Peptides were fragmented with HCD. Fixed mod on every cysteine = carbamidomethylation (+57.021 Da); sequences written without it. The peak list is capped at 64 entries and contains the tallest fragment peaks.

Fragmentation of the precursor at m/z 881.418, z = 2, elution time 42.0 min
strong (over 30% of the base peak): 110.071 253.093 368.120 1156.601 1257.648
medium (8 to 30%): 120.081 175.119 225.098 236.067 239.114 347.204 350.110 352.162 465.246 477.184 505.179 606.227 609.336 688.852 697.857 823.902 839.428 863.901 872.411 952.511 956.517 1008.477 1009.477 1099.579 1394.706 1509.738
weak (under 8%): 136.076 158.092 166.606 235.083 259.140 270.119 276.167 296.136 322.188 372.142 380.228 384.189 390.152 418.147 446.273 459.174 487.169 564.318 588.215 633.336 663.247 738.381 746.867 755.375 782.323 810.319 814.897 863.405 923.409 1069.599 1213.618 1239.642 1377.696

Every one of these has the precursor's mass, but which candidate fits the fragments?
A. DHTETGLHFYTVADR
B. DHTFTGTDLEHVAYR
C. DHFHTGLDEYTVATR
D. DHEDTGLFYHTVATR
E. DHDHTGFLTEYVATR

E fits best. Counting the matched b and y ions gives 6 for A, 5 for B, 10 for C, 9 for D and 23 for E.

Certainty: 99%
Fragment annotation:
110.071 → immonium H
120.081 → immonium F
136.076 → immonium Y
158.092 → y1-NH3+
175.119 → y1+
225.098 → a2+
235.083 → b2-H2O+
239.114 → int HT
253.093 → b2+
259.140 → y2-NH3+
276.167 → y2+
296.136 → int HTG
347.204 → y3+
350.110 → b3-H2O+
368.120 → b3+
390.152 → int HDH
446.273 → y4+
477.184 → a4+
487.169 → b4-H2O+
505.179 → b4+
588.215 → b5-H2O+
606.227 → b5+
609.336 → y5+
663.247 → b6+
688.852 → y12-H2O++
697.857 → y12++
738.381 → y6+
755.375 → y13++
782.323 → a7+
810.319 → b7+
814.897 → y14-H2O++
823.902 → y14++
839.428 → y7+
872.411 → precursor-H2O++
923.409 → b8+
952.511 → y8+
1099.579 → y9+
1156.601 → y10+
1239.642 → y11-H2O+
1257.648 → y11+
1394.706 → y12+
1509.738 → y13+